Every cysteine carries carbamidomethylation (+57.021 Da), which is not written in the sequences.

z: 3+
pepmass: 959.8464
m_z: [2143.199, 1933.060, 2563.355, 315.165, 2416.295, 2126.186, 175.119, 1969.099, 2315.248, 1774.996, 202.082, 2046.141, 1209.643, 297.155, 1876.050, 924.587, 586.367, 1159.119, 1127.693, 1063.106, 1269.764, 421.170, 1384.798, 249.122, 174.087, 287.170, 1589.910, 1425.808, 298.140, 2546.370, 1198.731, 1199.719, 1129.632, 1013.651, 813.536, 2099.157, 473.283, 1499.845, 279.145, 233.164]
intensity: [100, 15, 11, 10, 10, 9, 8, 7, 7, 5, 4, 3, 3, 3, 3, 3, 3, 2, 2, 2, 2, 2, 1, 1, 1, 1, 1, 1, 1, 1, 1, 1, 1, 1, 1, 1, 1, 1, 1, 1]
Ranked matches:
1) NSLFTGDPLGTGQFSFQRPLLVLVDR | very high, 99%
Calculated mass: 2876.5185 Da
Mass error: -0.4 ppm
Explained intensity: 86%
Cleavages seen: 12 of 25
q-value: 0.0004
Assignments: a2 at 174.087; y1 at 175.119; b2 at 202.082; int FT at 249.122; a3 at 287.170; b3-H2O at 297.155; b3-NH3 at 298.140; b3 at 315.165; int FTGD at 421.170; y8 at 924.587; y19-H2O++ at 1063.106; y12-NH3 at 1425.808; y13 at 1589.910; y15 at 1774.996; y16 at 1876.050; y17 at 1933.060; y18 at 2046.141; y19-NH3 at 2126.186; y19 at 2143.199; y21 at 2315.248; y22 at 2416.295; y23 at 2563.355

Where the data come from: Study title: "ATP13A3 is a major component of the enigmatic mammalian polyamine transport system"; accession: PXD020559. Species sampled: Cricetulus griseus. The study asks why mutant Chinese hamster ovary cells (CHO-MG) take up less polyamine and resist the polyamine synthesis inhibitor MGBG. Label-free membrane proteomics compared four biological replicates each of wild-type CHO and CHO-MG cells, alongside genome sequencing and knockdown or complementation of ATP13A3. Proteolysis: trypsin. Spectra from Q Exactive HF. The peak lists were processed by MaxQuant, which moves fragments of known charge to their 1+ m/z.